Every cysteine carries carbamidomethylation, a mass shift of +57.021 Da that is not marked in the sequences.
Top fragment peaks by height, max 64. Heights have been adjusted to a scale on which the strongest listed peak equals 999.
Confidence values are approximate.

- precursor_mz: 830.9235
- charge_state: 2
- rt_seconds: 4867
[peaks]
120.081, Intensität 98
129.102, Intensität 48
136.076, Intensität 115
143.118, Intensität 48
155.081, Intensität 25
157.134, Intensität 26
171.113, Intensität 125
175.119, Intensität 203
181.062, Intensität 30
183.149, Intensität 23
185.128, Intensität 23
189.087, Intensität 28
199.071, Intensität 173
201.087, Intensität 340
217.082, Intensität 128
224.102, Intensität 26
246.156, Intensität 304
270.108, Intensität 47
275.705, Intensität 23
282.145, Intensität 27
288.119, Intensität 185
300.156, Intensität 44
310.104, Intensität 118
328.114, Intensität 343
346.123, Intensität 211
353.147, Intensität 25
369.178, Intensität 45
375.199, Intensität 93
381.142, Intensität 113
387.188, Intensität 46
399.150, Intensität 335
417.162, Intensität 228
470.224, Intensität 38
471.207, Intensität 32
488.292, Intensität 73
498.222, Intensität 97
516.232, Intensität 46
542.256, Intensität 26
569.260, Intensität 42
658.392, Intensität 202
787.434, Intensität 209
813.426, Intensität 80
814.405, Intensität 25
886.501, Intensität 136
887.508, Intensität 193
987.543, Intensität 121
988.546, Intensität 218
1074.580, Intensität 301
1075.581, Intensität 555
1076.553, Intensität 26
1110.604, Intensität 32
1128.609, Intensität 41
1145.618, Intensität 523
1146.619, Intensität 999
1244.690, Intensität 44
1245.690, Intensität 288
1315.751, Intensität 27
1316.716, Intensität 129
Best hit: ESEAVASTVEGIIEAR
Chance of being right: 99%
Alternative assignments: none
Modifications: none
Elemental formula: C69H117N19O28
Explained intensity: 57%
Cleavages seen: 12 of 15
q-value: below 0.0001
Neutral mass: 1659.832 Da
Residues the ladder does not order: E1-S2, G11-I13
Ion assignments: 175.119 y1+ | 246.156 y2+ | 375.199 y3+ | 658.392 y6+ | 787.434 y7+ | 886.501 y8+ | 987.543 y9+ | 1074.580 y10+ | 1145.618 y11+ | 1244.690 y12+ | 217.082 b2+ | 346.123 b3+ | 417.162 b4+ | 516.232 b5+ | 199.071 b2-H2O+ | 328.114 b3-H2O+ | 399.150 b4-H2O+ | 498.222 b5-H2O+ | 569.260 b6-H2O+ | 189.087 a2+ | 143.118 internal AV-CO | 171.113 internal AV | 201.087 internal EA | 270.108 internal SEA-H2O | 282.145 internal EAV-H2O | 288.119 internal SEA | 300.156 internal EAV | 387.188 internal SEAV

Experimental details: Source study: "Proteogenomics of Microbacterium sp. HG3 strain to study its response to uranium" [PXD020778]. Origin (species): Microbacterium sp. Recorded for this sample: strain: HG3. Digested with trypsin. These spectra were measured on Q Exactive HF.